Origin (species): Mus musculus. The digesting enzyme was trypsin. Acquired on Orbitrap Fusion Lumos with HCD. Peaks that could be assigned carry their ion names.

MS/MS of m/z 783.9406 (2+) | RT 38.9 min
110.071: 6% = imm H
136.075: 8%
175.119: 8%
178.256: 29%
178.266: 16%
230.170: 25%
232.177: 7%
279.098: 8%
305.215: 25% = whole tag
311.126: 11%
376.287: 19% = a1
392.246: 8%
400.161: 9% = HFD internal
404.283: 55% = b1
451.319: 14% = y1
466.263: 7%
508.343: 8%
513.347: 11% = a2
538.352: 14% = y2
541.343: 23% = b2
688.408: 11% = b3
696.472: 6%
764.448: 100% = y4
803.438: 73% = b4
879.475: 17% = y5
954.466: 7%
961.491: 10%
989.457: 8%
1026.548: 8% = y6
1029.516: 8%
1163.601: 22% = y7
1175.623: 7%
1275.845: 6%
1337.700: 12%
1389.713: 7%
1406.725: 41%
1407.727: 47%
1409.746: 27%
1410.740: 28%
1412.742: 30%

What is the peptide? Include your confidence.
(+304.21)-VHFDPESK(+304.21) (prob. 0.99)